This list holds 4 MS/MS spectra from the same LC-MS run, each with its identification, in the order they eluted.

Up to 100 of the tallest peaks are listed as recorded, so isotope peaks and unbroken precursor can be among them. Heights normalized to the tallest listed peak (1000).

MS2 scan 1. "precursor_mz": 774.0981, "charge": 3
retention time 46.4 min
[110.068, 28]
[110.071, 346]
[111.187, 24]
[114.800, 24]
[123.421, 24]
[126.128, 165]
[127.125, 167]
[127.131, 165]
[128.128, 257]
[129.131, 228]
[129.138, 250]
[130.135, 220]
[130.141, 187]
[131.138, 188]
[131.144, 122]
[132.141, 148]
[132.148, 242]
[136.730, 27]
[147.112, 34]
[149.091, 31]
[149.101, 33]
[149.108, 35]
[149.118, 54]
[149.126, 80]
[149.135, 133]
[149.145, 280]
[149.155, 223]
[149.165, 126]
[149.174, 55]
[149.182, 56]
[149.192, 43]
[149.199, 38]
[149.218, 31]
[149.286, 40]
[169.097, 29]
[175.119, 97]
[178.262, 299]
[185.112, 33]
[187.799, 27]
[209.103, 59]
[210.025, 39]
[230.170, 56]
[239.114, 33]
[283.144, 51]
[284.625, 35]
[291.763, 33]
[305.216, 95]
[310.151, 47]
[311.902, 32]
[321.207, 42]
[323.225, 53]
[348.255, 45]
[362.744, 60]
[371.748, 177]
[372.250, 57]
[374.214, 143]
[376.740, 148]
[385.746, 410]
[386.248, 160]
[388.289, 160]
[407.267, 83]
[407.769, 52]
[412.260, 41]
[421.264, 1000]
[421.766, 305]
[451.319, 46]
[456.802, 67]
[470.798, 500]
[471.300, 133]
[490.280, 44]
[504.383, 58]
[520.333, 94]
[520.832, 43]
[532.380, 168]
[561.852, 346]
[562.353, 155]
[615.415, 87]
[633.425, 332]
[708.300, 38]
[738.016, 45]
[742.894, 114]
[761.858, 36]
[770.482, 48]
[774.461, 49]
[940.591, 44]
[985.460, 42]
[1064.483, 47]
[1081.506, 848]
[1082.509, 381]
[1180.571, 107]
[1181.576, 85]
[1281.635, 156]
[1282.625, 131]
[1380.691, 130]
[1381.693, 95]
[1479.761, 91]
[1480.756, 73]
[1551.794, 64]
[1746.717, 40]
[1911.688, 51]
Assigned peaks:
175.119 → y1 +R
374.214 → y3 +AQ
1081.506 → y9
1180.571 → y10 +V
1380.691 → y12 +VT
1479.761 → y13 +V
532.380 → b2 +(tmtpro)-KV
633.425 → b3 +T
770.482 → b4 +H
385.746 → b4^2+
421.264 → b5^2+ +A
940.591 → b6 +V
470.798 → b6^2+
520.333 → b7^2+ +V
1064.483 → y9-17
615.415 → b3-18
376.740 → b4-18^2+
412.260 → b5-18^2+
561.852 → b8-18^2+
504.383 → a2
169.097 → int(PA)
209.103 → int(HA)
239.114 → int(TH)
310.151 → int(THA)
708.300 → int(PAYFND)
110.071 → imm. H
305.216 → intact tag
126.128 → reporter ion
127.125 → reporter ion
127.131 → reporter ion
128.128 → reporter ion
129.131 → reporter ion
129.138 → reporter ion
130.135 → reporter ion
130.141 → reporter ion
131.138 → reporter ion
131.144 → reporter ion
132.141 → reporter ion
132.148 → reporter ion
386.248 → b4^2+ isotope
421.766 → b5^2+ isotope
471.300 → b6^2+ isotope
520.832 → b7^2+ isotope
562.353 → b8-18^2+ isotope
1082.509 → y9 isotope
1181.576 → y10 isotope
1381.693 → y12 isotope
1480.756 → y13 isotope
Candidate peptides:
1) (tmtpro)-KVTHAVVTVPAYFNDAQR, highly likely, 90%
2) K(tmtpro)VTHAVVTVPAYFNDAQR, less likely, 5%
The peaks do not settle the modification site.
PTMs: a TMTpro tag on the N-terminus
Molecular formula: C99[13C]7H167N27[15N]2O29
Explained intensity: 72%
From protein: Endoplasmic reticulum chaperone BiP (Hspa5, P20029)

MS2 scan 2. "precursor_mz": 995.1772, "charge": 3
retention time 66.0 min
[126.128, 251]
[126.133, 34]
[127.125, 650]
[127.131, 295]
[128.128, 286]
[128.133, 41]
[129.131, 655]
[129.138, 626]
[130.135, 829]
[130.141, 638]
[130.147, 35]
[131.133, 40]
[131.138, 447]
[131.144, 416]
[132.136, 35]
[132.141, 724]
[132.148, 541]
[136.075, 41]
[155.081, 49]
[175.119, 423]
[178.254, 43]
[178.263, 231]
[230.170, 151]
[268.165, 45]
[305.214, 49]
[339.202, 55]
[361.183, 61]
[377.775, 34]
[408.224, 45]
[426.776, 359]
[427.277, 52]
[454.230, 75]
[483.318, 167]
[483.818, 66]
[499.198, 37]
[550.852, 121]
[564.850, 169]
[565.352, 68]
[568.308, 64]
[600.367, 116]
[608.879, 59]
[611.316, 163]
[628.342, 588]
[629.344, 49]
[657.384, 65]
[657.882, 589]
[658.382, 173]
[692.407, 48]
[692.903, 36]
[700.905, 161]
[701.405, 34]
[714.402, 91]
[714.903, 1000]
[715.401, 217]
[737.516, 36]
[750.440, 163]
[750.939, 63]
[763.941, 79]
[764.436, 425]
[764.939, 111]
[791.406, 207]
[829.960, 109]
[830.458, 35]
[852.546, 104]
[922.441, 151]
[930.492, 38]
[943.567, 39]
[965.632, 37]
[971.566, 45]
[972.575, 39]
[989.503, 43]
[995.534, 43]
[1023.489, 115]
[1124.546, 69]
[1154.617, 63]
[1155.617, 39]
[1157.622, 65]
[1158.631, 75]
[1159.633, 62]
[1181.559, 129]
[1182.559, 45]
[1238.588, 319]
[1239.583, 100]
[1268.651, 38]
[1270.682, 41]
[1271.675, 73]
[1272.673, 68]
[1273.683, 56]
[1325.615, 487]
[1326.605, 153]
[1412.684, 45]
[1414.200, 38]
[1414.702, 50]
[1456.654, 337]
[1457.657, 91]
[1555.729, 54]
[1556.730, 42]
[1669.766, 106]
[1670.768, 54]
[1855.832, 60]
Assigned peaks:
175.119 → y1 +R
361.183 → y3 +AD
628.342 → y6 +PGI
791.406 → y7 +Y
922.441 → y8 +M
1023.489 → y9 +T
1124.546 → y10 +T
1181.559 → y11 +G
1238.588 → y12 +G
1325.615 → y13 +S
1456.654 → y14 +M
1555.729 → y15 +V
1669.766 → y16 +N
1855.832 → y18 +AN(deam)
737.516 → b1 +(tmtpro)-K(tmtpro)
852.546 → b2 +D
426.776 → b2^2+
965.632 → b3 +L
483.318 → b3^2+
564.850 → b4^2+ +Y
600.367 → b5^2+ +A
657.882 → b6^2+ +N(deam)
714.903 → b7^2+ +N
764.436 → b8^2+ +V
829.960 → b9^2+ +M
930.492 → b12^2+ +SGG
611.316 → y6-17
989.503 → parent-17^3+
155.081 → int(PG)
268.165 → int(PGI)
339.202 → int(PGIA)
454.230 → int(PGIAD)
136.075 → imm. Y
305.214 → intact tag
126.128 → reporter ion
126.133 → reporter ion
127.125 → reporter ion
127.131 → reporter ion
128.128 → reporter ion
128.133 → reporter ion
129.131 → reporter ion
129.138 → reporter ion
130.135 → reporter ion
130.141 → reporter ion
130.147 → reporter ion
131.133 → reporter ion
131.138 → reporter ion
131.144 → reporter ion
132.136 → reporter ion
132.141 → reporter ion
132.148 → reporter ion
427.277 → b2^2+ isotope
483.818 → b3^2+ isotope
565.352 → b4^2+ isotope
629.344 → y6 isotope
658.382 → b6^2+ isotope
715.401 → b7^2+ isotope
764.939 → b8^2+ isotope
830.458 → b9^2+ isotope
1182.559 → y11 isotope
1239.583 → y12 isotope
1457.657 → y14 isotope
1556.730 → y15 isotope
1670.768 → y16 isotope
Candidate peptides:
1) (tmtpro)-K(tmtpro)DLYAN(deam)NVMSGGTTMYPGIADR, almost certain, 98%
PTMs: a TMTpro tag on the N-terminus, a TMTpro tag on K1 and deamidation on N6
Molecular formula: C117[13C]14H209N29[15N]4O41S2
Explained intensity: 85%
From protein: Actin, alpha skeletal muscle (Acta1, P68134)

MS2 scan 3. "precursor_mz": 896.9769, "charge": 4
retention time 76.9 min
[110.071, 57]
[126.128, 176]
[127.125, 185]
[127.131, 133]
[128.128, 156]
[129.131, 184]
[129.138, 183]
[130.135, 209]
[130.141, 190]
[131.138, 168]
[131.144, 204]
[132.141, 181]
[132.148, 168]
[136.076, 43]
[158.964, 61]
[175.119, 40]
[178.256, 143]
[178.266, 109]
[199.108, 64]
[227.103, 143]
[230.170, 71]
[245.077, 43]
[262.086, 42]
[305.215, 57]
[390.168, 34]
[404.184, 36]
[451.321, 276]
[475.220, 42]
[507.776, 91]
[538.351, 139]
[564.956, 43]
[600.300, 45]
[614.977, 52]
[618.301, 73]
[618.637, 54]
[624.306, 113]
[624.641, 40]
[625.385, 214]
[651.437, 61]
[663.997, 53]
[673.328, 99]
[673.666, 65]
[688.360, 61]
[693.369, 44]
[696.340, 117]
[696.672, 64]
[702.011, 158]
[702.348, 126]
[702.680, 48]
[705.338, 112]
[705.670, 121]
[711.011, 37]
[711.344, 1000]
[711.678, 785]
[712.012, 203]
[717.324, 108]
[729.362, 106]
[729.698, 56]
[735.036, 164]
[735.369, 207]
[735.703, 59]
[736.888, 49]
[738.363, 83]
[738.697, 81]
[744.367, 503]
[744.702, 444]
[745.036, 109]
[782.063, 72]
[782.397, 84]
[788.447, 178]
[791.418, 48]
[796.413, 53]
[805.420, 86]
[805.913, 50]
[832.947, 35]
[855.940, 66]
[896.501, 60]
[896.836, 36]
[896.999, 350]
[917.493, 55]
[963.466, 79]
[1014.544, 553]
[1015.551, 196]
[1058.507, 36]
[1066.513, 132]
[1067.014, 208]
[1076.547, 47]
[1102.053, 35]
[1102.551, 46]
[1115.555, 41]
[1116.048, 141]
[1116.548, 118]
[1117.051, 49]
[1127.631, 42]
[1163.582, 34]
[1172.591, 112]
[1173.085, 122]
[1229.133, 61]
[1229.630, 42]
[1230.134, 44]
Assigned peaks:
451.321 → y1 +K(tmtpro)
538.351 → y2 +S
625.385 → y3 +S
788.447 → y4 +Y
917.493 → y5 +E
1014.544 → y6 +P
507.776 → y6^2+
1127.631 → y7 +L
688.360 → b4
693.369 → b10^2+
736.888 → b11^2+ +S
805.420 → b12^2+ +H
855.940 → b13^2+ +T
624.306 → b14^3+ +C(cam)
673.328 → b15^3+ +F
1066.513 → b16^2+ +N
711.344 → b16^3+
1116.048 → b17^2+ +V
744.367 → b17^3+
1172.591 → b18^2+ +L
782.063 → b18^3+
1229.133 → b19^2+ +L
796.413 → b12-18^2+
1163.582 → b18-18^2+
199.108 → int(PT)
227.103 → int(PE)
262.086 → int(TC(cam))
390.168 → int(PEY)
110.071 → imm. H
136.076 → imm. Y
305.215 → intact tag
126.128 → reporter ion
127.125 → reporter ion
127.131 → reporter ion
128.128 → reporter ion
129.131 → reporter ion
129.138 → reporter ion
130.135 → reporter ion
130.141 → reporter ion
131.138 → reporter ion
131.144 → reporter ion
132.141 → reporter ion
132.148 → reporter ion
624.641 → b14^3+ isotope
673.666 → b15^3+ isotope
711.678 → b16^3+ isotope
712.012 → b16^3+ 2nd isotope
744.702 → b17^3+ isotope
745.036 → b17^3+ 2nd isotope
782.397 → b18^3+ isotope
1015.551 → y6 isotope
1067.014 → b16^2+ isotope
1116.548 → b17^2+ isotope
1117.051 → b17^2+ 2nd isotope
1173.085 → b18^2+ isotope
1229.630 → b19^2+ isotope
1230.134 → b19^2+ 2nd isotope
Candidate peptides:
1) (tmtpro)-NGPDTERLPTSHTC(cam)FNVLLLPEYSSK(tmtpro) at M+1, almost certain, 99%
PTMs: a TMTpro tag on the N-terminus, carbamidomethylation on C14 and a TMTpro tag on K26
Molecular formula: C146[13C]14H253N37[15N]4O49S
Explained intensity: 73%
From protein: Ubiquitin-protein ligase E3A (Ube3a, O08759)

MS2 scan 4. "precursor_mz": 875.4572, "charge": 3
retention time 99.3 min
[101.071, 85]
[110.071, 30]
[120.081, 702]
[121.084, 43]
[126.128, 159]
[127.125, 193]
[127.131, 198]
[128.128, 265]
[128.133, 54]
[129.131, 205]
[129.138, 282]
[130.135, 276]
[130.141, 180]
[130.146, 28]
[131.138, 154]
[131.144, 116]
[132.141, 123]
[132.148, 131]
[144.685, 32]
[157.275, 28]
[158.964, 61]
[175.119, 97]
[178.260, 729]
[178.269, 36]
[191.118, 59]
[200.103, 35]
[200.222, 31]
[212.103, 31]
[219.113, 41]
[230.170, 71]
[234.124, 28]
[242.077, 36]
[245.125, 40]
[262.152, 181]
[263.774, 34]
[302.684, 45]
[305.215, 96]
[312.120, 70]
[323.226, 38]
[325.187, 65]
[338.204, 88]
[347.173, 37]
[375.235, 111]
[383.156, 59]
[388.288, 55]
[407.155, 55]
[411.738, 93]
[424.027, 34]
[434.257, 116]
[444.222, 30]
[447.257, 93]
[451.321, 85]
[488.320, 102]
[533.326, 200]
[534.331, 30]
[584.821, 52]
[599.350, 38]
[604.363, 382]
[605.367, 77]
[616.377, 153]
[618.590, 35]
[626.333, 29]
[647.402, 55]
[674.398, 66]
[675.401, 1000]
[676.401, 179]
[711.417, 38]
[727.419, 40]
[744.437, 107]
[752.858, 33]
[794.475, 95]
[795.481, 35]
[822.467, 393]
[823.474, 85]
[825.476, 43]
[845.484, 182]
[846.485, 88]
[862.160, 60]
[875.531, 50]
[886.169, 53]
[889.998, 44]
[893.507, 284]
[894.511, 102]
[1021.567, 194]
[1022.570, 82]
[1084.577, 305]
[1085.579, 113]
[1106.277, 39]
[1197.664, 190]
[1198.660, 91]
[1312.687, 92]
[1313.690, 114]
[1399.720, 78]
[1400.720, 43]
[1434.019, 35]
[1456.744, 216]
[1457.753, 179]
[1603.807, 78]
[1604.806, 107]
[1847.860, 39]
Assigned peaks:
175.119 → y1 +R
262.152 → y2 +S
375.235 → y3 +L
488.320 → y4 +L
616.377 → y5 +Q
744.437 → y6 +Q
845.484 → y7 +T
1084.577 → y10 +D(-h2o)AA
1197.664 → y11 +L
1399.720 → y13 +SD
1456.744 → y14 +G
1603.807 → y15 +F
434.257 → b1 +(tmtpro)-E
533.326 → b2 +V
604.363 → b3 +A
675.401 → b4 +A
822.467 → b5 +F
893.507 → b6 +A
1021.567 → b7 +Q
1312.687 → b10 +FGS
245.125 → y2-17
599.350 → y5-17
647.402 → a4
794.475 → a5
191.118 → int(AF-28)
200.103 → int(AQ)
219.113 → int(AF)
347.173 → int(FAQ)
407.155 → int(FGSD)
101.071 → imm. Q
120.081 → imm. F
305.215 → intact tag
126.128 → reporter ion
127.125 → reporter ion
127.131 → reporter ion
128.128 → reporter ion
128.133 → reporter ion
129.131 → reporter ion
129.138 → reporter ion
130.135 → reporter ion
130.141 → reporter ion
130.146 → reporter ion
131.138 → reporter ion
131.144 → reporter ion
132.141 → reporter ion
132.148 → reporter ion
121.084 → imm. F isotope
534.331 → b2 isotope
605.367 → b3 isotope
676.401 → b4 isotope
795.481 → a5 isotope
823.474 → b5 isotope
846.485 → y7 isotope
894.511 → b6 isotope
1022.570 → b7 isotope
1085.579 → y10 isotope
1198.660 → y11 isotope
1313.690 → b10 isotope
1400.720 → y13 isotope
1457.753 → y14 isotope
1604.806 → y15 isotope
Candidate peptides:
1) (tmtpro)-EVAAFAQFGSDLD(-h2o)AATQQLLSR, highly likely, 85%
PTMs: a TMTpro tag on the N-terminus and dehydration on D13
Molecular formula: C110[13C]7H183N29[15N]2O37
Explained intensity: 79%
From protein: ATP synthase F(1) complex subunit alpha, mitochondrial (Atp5f1a, Q03265)

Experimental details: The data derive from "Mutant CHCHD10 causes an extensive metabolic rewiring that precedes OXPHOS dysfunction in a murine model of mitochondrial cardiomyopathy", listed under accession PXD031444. This one is from Mus musculus. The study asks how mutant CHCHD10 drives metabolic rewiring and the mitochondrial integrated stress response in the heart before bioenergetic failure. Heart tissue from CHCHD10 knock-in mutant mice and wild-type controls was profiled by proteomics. Recorded for this sample: material: heart. The protease used was trypsin. Setup: Orbitrap Fusion Lumos, HCD.